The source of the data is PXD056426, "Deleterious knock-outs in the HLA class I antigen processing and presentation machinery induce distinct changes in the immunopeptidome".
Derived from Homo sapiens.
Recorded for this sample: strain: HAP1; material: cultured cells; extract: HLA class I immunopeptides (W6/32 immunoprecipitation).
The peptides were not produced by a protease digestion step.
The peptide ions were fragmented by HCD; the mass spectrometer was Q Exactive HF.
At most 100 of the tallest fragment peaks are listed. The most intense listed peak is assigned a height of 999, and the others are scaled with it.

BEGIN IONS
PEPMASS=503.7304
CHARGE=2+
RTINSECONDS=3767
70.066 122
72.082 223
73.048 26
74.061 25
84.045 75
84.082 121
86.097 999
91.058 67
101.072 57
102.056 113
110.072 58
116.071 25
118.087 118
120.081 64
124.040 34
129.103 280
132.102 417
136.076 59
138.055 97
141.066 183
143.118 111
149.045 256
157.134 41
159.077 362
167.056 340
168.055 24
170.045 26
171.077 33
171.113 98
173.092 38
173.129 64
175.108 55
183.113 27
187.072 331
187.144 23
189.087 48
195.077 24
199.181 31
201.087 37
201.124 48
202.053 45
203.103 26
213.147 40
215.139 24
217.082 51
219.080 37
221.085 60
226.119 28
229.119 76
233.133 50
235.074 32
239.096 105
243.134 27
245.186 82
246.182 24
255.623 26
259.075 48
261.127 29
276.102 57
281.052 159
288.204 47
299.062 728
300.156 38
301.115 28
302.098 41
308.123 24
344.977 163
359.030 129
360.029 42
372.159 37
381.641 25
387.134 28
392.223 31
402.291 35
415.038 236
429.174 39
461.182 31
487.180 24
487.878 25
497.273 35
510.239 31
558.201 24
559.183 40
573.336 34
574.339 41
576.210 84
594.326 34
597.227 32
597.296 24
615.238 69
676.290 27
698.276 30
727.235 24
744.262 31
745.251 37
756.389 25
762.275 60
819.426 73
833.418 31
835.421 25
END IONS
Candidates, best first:
1. GEDGQQM[Oxidation]IL (99%)
PTMs: oxidation on M7
Molecular formula: C40H67N11O17S
Calculated mass: 1005.4437 Da
Precursor error: +2.5 ppm
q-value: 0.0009
Organism: Homo sapiens
Neutral mass: 1005.446 Da
Peak identities:
- 86.097: Imm-L/I
- 132.102: y1
- 159.077: a2
- 187.072: b2
- 102.056: Imm-E
- 245.186: y2
- 84.045: Imm-E-H2O
- 615.238: b6
- 762.275: b7
- 101.072: Imm-Q
- 302.098: b3
- 429.174: DGQQ internal
- 745.251: b7-NH3
- 597.227: b6-H2O
- 461.182: GQQM[Oxidation] internal
- 744.262: b7-H2O
- 392.223: y3
- 698.276: b7-CH4SO
- 301.115: DGQ internal
- 756.389: y7-CH4SO
- 487.180: b5